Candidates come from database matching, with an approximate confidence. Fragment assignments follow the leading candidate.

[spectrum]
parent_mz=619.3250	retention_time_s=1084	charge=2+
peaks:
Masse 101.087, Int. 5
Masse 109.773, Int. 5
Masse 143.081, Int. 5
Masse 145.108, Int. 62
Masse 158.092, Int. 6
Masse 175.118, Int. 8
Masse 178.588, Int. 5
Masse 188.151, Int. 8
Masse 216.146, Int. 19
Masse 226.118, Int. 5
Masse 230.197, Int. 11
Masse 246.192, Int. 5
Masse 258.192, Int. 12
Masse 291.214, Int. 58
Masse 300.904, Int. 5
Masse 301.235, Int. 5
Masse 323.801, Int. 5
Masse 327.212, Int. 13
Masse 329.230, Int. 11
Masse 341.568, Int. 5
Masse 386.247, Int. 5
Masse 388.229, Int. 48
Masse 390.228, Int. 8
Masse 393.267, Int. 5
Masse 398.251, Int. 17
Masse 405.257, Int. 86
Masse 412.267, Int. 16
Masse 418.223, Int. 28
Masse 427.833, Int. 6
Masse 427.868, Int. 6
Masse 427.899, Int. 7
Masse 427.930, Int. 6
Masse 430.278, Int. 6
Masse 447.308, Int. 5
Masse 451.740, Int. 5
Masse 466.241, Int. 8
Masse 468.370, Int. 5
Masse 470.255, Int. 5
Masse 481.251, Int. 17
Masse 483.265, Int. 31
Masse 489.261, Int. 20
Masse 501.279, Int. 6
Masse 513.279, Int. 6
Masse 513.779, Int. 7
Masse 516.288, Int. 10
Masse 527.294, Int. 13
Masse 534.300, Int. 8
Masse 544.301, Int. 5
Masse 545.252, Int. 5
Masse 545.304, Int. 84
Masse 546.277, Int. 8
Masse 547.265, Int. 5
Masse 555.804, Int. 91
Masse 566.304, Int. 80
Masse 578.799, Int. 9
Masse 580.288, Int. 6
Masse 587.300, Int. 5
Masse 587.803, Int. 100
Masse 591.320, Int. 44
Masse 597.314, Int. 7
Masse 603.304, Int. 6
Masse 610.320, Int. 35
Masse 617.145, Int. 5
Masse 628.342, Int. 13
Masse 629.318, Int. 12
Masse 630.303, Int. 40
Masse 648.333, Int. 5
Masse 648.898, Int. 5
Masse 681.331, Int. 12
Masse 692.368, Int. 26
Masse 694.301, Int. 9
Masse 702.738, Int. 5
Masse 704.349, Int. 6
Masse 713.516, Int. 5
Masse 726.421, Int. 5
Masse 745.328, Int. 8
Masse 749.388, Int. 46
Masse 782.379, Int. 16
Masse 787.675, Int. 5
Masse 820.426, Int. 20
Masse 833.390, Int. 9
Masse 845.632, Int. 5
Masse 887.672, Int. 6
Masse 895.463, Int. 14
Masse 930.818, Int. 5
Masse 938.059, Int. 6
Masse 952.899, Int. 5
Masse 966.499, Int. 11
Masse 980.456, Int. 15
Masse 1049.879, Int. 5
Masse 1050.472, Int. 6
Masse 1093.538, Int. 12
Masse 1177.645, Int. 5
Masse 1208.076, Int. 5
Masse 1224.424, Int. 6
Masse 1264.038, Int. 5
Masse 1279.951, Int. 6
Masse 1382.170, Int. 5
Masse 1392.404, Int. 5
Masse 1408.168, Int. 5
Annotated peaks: y(1) +K[iTRAQ4plex] (291.21); y(2) +N (405.26); y(3) +E (534.30); y(4) +G (591.32); y(5) +T (692.37); y(6) +G (749.39); y(7) +A (820.43); y(8) +C[Carbamidomethyl] (980.46); b(1) +[iTRAQ4plex]-L (258.19); b(2) +C[Carbamidomethyl] (418.22); b(3) +A (489.26); b(4) +G (546.28); b(6) +TG (704.35); b(7) +E (833.39); y(2)-NH3 (388.23); y(3)-H2O (516.29); b(5)-H2O (629.32); a(1) (230.20); a(2) (390.23); parent-H2O^2 (610.32); cleaved tag (145.11)
Candidate peptides:
- [iTRAQ4plex]-LC[Carbamidomethyl]AGTGENK[iTRAQ4plex]: 0.99
PTMs: an iTRAQ 4-plex tag on the N-terminus, carbamidomethylation on C2 and an iTRAQ 4-plex tag on K9
Molecular formula: C45[13C]6H88N14[15N]2O17S
Monoisotopic mass: 1236.6376 Da
Bond coverage: 8 of 8
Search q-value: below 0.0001
Observed mass: 1236.635 Da

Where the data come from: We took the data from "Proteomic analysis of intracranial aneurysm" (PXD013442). Species of origin: Homo sapiens. Cleavage enzyme: trypsin. Precursors were fragmented using HCD; instrument: LTQ Orbitrap.